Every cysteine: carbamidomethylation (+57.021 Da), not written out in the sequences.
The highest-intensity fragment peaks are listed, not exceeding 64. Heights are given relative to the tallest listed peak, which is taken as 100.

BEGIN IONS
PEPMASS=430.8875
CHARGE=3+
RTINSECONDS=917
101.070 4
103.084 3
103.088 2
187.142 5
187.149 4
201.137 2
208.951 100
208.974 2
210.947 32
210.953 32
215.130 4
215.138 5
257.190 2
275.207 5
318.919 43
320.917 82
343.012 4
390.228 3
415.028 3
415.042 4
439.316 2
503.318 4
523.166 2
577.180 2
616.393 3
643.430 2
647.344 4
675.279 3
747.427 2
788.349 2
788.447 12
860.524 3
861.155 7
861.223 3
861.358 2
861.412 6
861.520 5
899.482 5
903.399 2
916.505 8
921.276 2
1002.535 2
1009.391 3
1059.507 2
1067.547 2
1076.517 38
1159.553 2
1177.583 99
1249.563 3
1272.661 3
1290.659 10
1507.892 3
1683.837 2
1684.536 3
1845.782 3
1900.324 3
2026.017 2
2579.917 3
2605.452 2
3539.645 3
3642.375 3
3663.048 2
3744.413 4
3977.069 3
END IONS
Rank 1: ITCQGDLLDKK - 90%
Calculated monoisotopic mass: 1289.6649 Da
Precursor error: -18.8 ppm
Share of listed intensity explained: 27%
Stretches of unproven order: G5-D6
Assigned peaks:
275.21	y2 +KK
390.23	y3 +D
503.32	y4 +L
616.39	y5 +L
788.45	y7 +GD
916.51	y8 +Q
1177.58	y10 +TC
215.14	b2 +IT
675.28	b6
788.35	b7 +L
899.48	y8-NH3
1059.51	y9-NH3
187.14	a2
1290.66	parent
101.07	imm. Q

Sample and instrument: Proteolysis: trypsin. The instrument was TripleTOF 6600.